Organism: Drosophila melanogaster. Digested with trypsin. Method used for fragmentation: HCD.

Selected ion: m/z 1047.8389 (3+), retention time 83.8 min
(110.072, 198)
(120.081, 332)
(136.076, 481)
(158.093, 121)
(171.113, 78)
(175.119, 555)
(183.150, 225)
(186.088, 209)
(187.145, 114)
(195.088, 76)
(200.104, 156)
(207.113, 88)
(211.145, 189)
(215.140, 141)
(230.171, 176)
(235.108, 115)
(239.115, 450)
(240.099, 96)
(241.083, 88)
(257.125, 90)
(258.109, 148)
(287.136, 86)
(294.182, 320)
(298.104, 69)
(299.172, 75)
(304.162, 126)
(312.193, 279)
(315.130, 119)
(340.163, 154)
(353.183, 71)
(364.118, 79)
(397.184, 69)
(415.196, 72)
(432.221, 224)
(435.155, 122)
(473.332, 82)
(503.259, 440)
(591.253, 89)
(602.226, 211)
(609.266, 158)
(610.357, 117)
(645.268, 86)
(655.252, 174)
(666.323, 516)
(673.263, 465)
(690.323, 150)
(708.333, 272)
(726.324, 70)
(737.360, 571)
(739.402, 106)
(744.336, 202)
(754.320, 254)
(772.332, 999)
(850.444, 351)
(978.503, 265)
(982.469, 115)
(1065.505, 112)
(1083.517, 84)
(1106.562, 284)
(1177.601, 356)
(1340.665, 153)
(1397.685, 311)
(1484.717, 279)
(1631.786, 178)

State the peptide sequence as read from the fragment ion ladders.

The precursor, m/z 1047.8389 with charge state 3+, has neutral mass 3140.495 Da.

y series, read from the C-terminus, starting from water plus a proton (19.018):
y1 175.119: +156.101 = R
y2 304.162: +129.043 = E
y3 432.221: +128.059 = Q
y4 503.259: +71.038 = A
y5 666.323: +163.064 = Y
y6 737.360: +71.037 = A
y7 850.444: +113.084 = L/I
y8 978.503: +128.059 = Q
y9 1106.562: +128.059 = Q
y10 1177.601: +71.039 = A
y11 1340.665: +163.064 = Y
y12 1397.685: +57.020 = G
y13 1484.717: +87.032 = S
y14 1631.786: +147.069 = F
MH+ - last y ion: 1509.72 = residues not identified by this step

From a start of one proton (1.007), the b ions read from the N-terminal end:
b2 239.115: +238.108 = tentatively H + T, order unknown
b3 340.163: +101.048 = T
b5 602.226: +262.063 = tentatively D + M(+15.99), or M + M, order unknown
b6 673.263: +71.037 = A
b7 772.332: +99.069 = V
b9 982.469: +210.137 = tentatively L/I + P, order unknown
b10 1083.517: +101.048 = T

Between the cleavages of b 1083.517 and y 1631.786, by the precursor mass: 427.21 = residues not identified by this step

Together the steps give <gap 238.108>T<gap 262.063>AV<gap 210.137>T<gap 427.21>FSGYAQQLAYAQER, with each open stretch written as its mass. Read L as L or I.

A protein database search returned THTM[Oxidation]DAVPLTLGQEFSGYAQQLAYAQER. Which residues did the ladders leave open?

TH weighs 238.107, for the gap of 238.108.
M[Oxidation]D weighs 262.062, for the gap of 262.063.
PL weighs 210.137, for the gap of 210.137.
LGQE weighs 427.207, for the gap of 427.21.
Peptide mass: 3140.487 Da (calculated).

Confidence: high
Fragment ions: 110.072 = Imm-H, 120.081 = Imm-F, 136.076 = Imm-Y, 158.093 = y1-NH3, 171.113 = int(AV), 175.119 = y1, 183.150 = int(PL-CO), 186.088 = int(GQ), 187.145 = int(LT-CO), 200.104 = int(AQ), 207.113 = int(FS-CO), 211.145 = int(PL), 215.140 = int(LT), 235.108 = int(FS), 239.115 = b2, 240.099 = int(QE-H2O), 257.125 = int(QQ), 258.109 = int(QE), 287.136 = y2-NH3, 294.182 = int(PLT-H2O), 299.172 = int(LGQ), 304.162 = y2, 312.193 = int(PLT), 315.130 = int(GQE), 340.163 = b3, 364.118 = int(TM[Oxidation]D), 415.196 = y3-NH3, 432.221 = y3, 435.155 = int(TM[Oxidation]DA), 503.259 = y4, 602.226 = b5, 609.266 = b6-CH4SO, 610.357 = int(PLTLGQ), 645.268 = a6, 655.252 = b6-H2O, 666.323 = y5, 673.263 = b6, 708.333 = b7-CH4SO, 737.360 = y6, 744.336 = a7, 754.320 = b7-H2O, 772.332 = b7, 850.444 = y7, 978.503 = y8, 982.469 = b9, 1065.505 = b10-H2O, 1083.517 = b10, 1106.562 = y9, 1177.601 = y10, 1340.665 = y11, 1397.685 = y12, 1484.717 = y13, 1631.786 = y14